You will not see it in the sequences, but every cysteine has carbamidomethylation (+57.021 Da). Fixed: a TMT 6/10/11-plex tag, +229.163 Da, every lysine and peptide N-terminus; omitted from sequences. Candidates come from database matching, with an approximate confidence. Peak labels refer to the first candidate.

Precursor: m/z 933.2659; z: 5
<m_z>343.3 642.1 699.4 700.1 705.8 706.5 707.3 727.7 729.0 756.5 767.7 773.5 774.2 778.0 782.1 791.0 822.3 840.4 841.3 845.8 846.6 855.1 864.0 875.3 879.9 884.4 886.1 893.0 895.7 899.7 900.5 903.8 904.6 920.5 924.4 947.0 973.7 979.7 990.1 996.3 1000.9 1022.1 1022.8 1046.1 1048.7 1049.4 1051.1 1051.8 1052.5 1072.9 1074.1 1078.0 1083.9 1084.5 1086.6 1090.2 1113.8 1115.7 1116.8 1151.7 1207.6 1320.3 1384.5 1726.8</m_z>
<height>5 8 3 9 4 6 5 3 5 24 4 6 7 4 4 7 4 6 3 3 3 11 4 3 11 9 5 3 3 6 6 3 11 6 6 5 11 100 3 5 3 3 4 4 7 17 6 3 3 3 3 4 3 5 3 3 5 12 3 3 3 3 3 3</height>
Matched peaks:
- y5, 822.3
- y17++, 1049.4
- y25+++, 979.7
- b1, 343.3
- b12++, 756.5
- y25-H2O+++, 973.7
- b14-H2O++, 855.1
- y22-H2O+++ or y14-H3PO4++, 879.9
Likeliest peptide: IPIQDSLSQAQTSQPPSPQVFSPGSSNSRPPS(+79.97)PMDPYAK
ID confidence: 60%
Other contenders: IPIQDSLSQAQTSQPPS(+79.97)PQVFSPGSSNSRPPSPMDPYAK (15%); IPIQDSLSQAQTSQPPSPQVFS(+79.97)PGSSNSRPPSPMDPYAK (5%); IPIQDSLSQAQTSQPPSPQVFSPGSSNS(+79.97)RPPSPMDPYAK (5%)
Positional isomers that this scan does not fully resolve.
Source protein: Histone-lysine N-methyltransferase 2C (KMT2C, Q8NEZ4)
Species: Homo sapiens
Measured neutral mass: 4661.293 Da

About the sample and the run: Biological source: Homo sapiens. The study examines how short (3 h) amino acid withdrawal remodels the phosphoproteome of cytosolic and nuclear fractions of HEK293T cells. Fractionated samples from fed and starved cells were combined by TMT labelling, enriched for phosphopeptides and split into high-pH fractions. The sample: strain: HEK293T; material: cells; extract: phosphopeptide enrichment (Fe-NTA); fraction: 1. For digestion, trypsin was used. MS instrument: Orbitrap Fusion Lumos | fragmentation: CID. Fragments were measured at unit resolution, so match them within 0.5 m/z.